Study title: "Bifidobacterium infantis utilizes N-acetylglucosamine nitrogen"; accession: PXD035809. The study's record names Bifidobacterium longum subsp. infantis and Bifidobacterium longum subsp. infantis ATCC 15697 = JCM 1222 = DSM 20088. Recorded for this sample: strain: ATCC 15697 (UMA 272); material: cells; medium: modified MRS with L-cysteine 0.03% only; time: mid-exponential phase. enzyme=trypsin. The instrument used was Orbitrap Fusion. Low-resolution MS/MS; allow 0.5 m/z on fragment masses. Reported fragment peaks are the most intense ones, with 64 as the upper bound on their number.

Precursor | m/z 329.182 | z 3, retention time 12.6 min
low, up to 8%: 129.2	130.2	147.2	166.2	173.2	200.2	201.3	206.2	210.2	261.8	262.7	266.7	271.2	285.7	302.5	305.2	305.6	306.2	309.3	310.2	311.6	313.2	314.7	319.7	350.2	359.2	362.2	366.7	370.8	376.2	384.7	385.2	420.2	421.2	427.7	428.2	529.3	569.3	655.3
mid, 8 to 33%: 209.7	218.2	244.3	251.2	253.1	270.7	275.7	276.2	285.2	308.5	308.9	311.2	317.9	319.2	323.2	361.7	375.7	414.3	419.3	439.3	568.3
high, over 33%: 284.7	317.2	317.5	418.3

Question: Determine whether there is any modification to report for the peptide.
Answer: No, none to report.

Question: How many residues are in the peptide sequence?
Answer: The peptide has 9 residues.

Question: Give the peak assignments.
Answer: y1 (147.2), y4^2 (209.7), y2 (218.2), b2 (251.2), b5-H2O^2 (275.7), b5^2 (284.7), a3 (310.2), y3-H2O (313.2), b6-H2O^2 (319.2), p-H2O^3 (323.2), b7-H2O^2 (375.7), b7^2 (384.7), y4 (418.3), y4+i (419.3), b4 (439.3), b5 (568.3), b5+i (569.3), b6 (655.3)

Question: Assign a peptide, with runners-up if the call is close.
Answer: IHSTESLAK [99%]

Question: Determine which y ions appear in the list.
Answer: y1, y2 and y4.

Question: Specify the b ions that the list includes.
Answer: b2, b4, b5, b6 and b7.

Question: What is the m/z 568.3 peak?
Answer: m/z 568.3: b5, the first 5 residues (IHSTE), charge 1+.